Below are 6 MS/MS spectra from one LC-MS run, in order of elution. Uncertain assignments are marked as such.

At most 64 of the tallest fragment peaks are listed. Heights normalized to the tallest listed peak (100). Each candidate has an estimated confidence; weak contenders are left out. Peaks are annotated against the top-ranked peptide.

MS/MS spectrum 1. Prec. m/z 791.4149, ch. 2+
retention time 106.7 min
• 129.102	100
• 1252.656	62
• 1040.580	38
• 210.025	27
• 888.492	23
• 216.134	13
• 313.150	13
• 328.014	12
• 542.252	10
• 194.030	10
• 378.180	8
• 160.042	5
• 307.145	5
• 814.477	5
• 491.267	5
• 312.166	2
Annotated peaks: 307.145 y2 +C[+57.0215]K; 378.180 y3 +A; 491.267 y4 +L; 814.477 y7 +PLI; 1040.580 y9 +PE; 1252.656 y11 +PD; 542.252 b5; 129.102 y1-H2O; 312.166 b3-H2O; 313.150 b3-NH3; 216.134 int SK
Candidate: NSKPDPEPLILAC[+57.0215]K, 90%
Formula: C69H116N18O22S
Cleavages seen: 6 of 13
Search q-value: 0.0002
Measured neutral mass: 1580.815 Da

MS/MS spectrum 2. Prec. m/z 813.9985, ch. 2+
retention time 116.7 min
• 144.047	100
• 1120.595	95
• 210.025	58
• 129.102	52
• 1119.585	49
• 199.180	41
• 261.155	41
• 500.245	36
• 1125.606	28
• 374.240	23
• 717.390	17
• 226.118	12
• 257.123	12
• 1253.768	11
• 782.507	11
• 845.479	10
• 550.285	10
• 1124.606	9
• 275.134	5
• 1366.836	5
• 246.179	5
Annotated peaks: 261.155 y2 +NK; 374.240 y3 +I; 782.507 y7; 717.390 b7; 845.479 b8 +K; 1253.768 b12; 1366.836 b13 +I; 129.102 y1-H2O
Candidate: KAFEAGLKPIVVINK, 90%
Formula: C77H131N19O19
Cleavages seen: 4 of 14
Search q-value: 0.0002
Measured neutral mass: 1625.982 Da

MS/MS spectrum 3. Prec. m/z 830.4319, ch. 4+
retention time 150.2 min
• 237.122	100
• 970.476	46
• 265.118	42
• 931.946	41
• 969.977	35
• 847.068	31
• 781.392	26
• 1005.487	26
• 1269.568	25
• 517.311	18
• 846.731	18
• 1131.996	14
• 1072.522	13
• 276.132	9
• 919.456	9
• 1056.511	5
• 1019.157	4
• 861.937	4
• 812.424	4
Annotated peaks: 265.118 b2 +TY; 237.122 a2; 517.311 int FQKL
Candidate: TYFQKLPADGSTATDVSHSTIRDHFVLLAK, 60%
Measured neutral mass: 3317.698 Da

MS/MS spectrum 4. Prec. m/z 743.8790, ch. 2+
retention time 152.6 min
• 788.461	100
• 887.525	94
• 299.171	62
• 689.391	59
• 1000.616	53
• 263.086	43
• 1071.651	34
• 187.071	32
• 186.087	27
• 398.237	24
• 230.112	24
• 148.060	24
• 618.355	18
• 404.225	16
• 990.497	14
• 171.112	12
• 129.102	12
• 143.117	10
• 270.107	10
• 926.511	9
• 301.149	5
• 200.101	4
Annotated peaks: 148.060 y1 +E; 263.086 y2 +D; 171.112 b2 +VA; 299.171 b3 +Q; 398.237 b4 +V; 926.511 b8; 143.117 a2
Candidate: VAQVVKDWINADE, 99%
Formula: C66H103N17O22
Cleavages seen: 6 of 12
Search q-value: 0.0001
Measured neutral mass: 1485.743 Da

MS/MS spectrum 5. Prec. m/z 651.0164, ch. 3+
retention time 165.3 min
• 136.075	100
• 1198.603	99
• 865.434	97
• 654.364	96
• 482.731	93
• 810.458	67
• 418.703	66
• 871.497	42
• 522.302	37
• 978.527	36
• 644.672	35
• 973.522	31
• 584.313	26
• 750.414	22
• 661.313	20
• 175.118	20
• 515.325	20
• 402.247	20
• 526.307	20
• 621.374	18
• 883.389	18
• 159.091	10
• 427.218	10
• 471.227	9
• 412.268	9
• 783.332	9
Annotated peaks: 175.118 y1 +R; 522.302 y4 +YLA; 621.374 y5 +V; 750.414 y6 +E; 865.434 y7 +D; 978.527 y8 +L; 1198.603 y10 +GY; 412.268 b4; 526.307 b5 +N; 654.364 b6 +Q; 810.458 b8 +VG; 973.522 b9 +Y; 136.075 imm Y
Candidate: RAALNQVGYLDEVYLAR, 99%
Formula: C87H139N25O26
Cleavages seen: 11 of 16
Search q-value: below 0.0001
Measured neutral mass: 1950.027 Da
Likely also present: RANELHDQLNELLGVAR, 3+, precursor 650.02. Ions: 402.247 y4; 471.227 b4; 584.313 b5; 871.497 y8

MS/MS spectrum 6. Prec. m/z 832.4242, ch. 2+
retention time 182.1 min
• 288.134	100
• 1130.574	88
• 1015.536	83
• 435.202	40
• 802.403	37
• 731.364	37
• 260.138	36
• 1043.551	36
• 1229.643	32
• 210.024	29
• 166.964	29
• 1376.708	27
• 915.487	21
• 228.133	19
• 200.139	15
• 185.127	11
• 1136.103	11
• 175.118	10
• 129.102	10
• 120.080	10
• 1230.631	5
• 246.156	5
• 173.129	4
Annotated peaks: 175.118 y1 +R; 246.156 y2 +A; 731.364 y7; 802.403 y8 +A; 915.487 y9 +L; 1043.551 y11 +GA; 1130.574 y12 +S; 1229.643 y13 +V; 1376.708 y14 +F; 288.134 b2 +TW; 435.202 b3 +F; 260.138 a2; 185.127 int AL; 120.080 imm F
Candidate: TWFVSGALAGEAVEAR, 99%
Formula: C75H114N20O23
Cleavages seen: 9 of 15
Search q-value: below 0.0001
Measured neutral mass: 1662.834 Da

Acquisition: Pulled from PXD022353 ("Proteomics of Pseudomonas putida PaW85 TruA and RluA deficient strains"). The origin of the sample is Pseudomonas putida KT2440. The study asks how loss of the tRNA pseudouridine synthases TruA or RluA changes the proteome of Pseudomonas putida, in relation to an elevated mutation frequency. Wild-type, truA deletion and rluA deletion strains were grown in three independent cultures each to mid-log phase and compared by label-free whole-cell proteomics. Recorded for this sample: strain: PaW85 (KT2440 isogenic); material: whole cells; genotype: rluA deletion; medium: M9 glucose + casamino acids; time: mid-log phase. Protein cleavage by trypsin. The experiment used LTQ Orbitrap XL as its mass spectrometer.